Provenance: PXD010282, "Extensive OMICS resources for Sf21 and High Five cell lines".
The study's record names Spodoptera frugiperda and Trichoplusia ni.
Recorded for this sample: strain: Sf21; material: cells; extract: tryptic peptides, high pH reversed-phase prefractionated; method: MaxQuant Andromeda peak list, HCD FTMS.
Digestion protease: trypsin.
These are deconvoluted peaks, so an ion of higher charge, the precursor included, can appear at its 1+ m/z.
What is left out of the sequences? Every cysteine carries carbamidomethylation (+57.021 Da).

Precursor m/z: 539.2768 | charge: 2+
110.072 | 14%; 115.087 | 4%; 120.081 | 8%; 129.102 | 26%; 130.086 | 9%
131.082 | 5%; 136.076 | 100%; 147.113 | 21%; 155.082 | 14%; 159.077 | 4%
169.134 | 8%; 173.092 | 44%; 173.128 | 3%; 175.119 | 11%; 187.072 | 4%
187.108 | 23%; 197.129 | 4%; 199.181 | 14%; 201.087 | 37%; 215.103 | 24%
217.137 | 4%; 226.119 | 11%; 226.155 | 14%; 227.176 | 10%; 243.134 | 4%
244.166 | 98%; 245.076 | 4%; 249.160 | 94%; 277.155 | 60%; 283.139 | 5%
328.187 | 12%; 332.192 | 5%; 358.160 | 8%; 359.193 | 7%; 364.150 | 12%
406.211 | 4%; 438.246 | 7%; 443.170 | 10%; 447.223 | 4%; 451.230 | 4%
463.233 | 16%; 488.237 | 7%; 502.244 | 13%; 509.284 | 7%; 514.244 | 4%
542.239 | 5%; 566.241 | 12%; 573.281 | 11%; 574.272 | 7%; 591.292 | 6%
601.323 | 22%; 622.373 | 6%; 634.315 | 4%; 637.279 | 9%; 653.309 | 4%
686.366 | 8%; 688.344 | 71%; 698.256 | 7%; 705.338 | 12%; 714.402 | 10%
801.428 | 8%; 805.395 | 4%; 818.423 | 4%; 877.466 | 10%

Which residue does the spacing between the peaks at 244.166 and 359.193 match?
The gap equals 115.027 and corresponds to aspartate (D), which has a residue mass of 115.027.

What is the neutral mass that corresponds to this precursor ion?
1076.539 Da [(m/z − 1.00728) × 2].

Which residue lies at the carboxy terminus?
K, that is, lysine.

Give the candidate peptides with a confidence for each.
AEYILEDPK
Match confidence: 0.99
Alternative assignments: n/a

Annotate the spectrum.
{"136.076": "imm Y", "244.166": "y2+", "173.092": "a2+", "201.087": "b2+", "129.102": "y1-H2O+", "601.323": "y5+", "147.113": "y1+", "226.155": "y2-H2O+", "364.150": "b3+", "714.402": "y6+", "877.466": "y7+", "130.086": "y1-NH3+", "358.160": "internal-LED", "359.193": "y3+", "488.237": "y4+"}

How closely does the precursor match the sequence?
Taking 539.2768 as the calculated m/z, the error equals +0.1 ppm.